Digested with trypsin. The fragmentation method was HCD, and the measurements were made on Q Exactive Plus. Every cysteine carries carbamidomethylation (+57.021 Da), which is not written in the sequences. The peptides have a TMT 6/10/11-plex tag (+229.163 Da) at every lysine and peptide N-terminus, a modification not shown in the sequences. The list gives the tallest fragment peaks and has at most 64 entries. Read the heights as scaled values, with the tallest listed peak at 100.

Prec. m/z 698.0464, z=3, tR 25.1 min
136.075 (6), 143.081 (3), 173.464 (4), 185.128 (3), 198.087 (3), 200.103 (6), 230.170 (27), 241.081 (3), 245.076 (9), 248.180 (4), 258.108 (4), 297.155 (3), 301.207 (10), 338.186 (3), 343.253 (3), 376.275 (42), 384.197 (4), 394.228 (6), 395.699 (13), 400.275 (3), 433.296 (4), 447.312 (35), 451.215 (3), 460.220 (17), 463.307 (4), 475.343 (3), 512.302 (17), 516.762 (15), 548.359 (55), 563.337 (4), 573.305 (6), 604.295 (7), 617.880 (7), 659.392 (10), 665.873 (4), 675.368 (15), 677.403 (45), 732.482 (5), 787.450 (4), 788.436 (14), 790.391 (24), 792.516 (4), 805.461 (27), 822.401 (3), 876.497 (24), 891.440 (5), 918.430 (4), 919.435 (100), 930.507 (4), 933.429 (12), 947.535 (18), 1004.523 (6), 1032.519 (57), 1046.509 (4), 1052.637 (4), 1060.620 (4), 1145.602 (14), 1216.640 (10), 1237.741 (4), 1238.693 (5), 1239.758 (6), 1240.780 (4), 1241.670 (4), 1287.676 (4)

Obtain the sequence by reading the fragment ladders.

In neutral form, the 3+ precursor at m/z 698.0464 has a mass of 2091.117 Da.

Series: y; read from: C-terminus; start: water plus a proton (19.018):
y1 376.275: +357.257 = K(+229.16)
y2 447.312: +71.037 = A
y3 548.359: +101.047 = T
y4 677.403: +129.044 = E
y5 805.461: +128.058 = Q
y6 876.497: +71.036 = A
y7 947.535: +71.038 = A
y8 1060.620: +113.085 = L/I
From the final y ion to the whole peptide (MH+): 1031.50 = a gap of unknown composition

b series, N-terminal end first, starting from the mass of a proton (1.007):
b1 301.207: +300.200 = A with the terminal +229.16
b3 512.302: +211.095 = a gap (could be N + P, in either order)
b4 675.368: +163.066 = Y
b5 790.391: +115.023 = D
b6 919.435: +129.044 = E
b7 1032.519: +113.084 = L/I
b8 1145.602: +113.083 = L/I
b9 1216.640: +71.038 = A
b10 1287.676: +71.036 = A

Together the steps give A{211.095}YDELLAAQETAK, with each open stretch written as its mass. Any L could be I.

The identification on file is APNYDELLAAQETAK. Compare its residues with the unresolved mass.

PN accounts for the 211.095 gap (calc. 211.096).
Whole peptide: calculated 2091.125 Da, measured 2091.117.

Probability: 99%
Ion assignments:
imm Y	136.075
internal-AA	143.081
internal-LA	185.128
internal-AQ	200.103
intact tag	230.170
internal-DE	245.076
internal-QE	258.108
b1	301.207
y1	376.275
y5-H2O^2	394.228
y2	447.312
b3	512.302
y3	548.359
y4-H2O	659.392
b4	675.368
y4	677.403
y5-H2O	787.450
y5-NH3	788.436
b5	790.391
y5	805.461
y6	876.497
a6	891.440
b6	919.435
y7-NH3	930.507
y7	947.535
a7	1004.523
b7	1032.519
y8	1060.620
b8	1145.602
b9	1216.640
b10	1287.676